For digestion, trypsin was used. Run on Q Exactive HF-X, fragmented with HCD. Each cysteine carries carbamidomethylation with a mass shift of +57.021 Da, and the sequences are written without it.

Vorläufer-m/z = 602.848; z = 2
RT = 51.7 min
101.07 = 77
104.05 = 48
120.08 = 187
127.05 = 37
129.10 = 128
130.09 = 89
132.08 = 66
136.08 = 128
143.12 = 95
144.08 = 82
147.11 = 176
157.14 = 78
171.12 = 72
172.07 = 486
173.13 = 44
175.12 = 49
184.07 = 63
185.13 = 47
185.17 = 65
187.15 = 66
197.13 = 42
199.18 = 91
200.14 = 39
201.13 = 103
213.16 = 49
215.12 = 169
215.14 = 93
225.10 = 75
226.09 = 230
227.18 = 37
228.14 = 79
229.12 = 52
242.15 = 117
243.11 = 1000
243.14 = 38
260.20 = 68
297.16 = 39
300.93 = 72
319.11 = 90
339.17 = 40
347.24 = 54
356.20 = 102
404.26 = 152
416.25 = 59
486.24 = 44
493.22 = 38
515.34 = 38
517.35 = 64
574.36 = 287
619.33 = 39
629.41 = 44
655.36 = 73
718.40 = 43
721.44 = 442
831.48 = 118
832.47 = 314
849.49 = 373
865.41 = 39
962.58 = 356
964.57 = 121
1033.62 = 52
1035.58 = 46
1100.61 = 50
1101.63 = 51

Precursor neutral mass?
Applying (m/z − 1.00728) × 2 yields 1203.681 Da.

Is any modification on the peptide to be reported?
No reportable modification.

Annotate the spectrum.
m/z 101.07: imm Q
m/z 120.08: imm F
m/z 129.10: y1-H2O
m/z 130.09: y1-NH3
m/z 143.12: internal GL-CO
m/z 144.08: a2
m/z 147.11: y1
m/z 157.14: internal AI-CO
m/z 171.12: internal GL
m/z 172.07: b2
m/z 173.13: internal SI-CO
m/z 185.13: internal AI
m/z 201.13: internal SI
m/z 215.12: a3
m/z 225.10: b3-H2O
m/z 226.09: b3-NH3
m/z 228.14: internal GLG
m/z 242.15: internal IQ
m/z 243.11: b3
m/z 260.20: y2
m/z 339.17: b4-NH3
m/z 356.20: b4
m/z 404.26: y4
m/z 416.25: y8-H2O(2+)
m/z 517.35: y5
m/z 574.36: y6
m/z 721.44: y7
m/z 831.48: y8-H2O
m/z 832.47: y8-NH3
m/z 849.49: y8
m/z 962.58: y9
m/z 1033.62: y10

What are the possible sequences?
* NGAIQFGLGSIK	very high, 99%

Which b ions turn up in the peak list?
b2, b3 and b4.

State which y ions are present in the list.
y1, y2, y4, y5, y6, y7, y8, y9 and y10.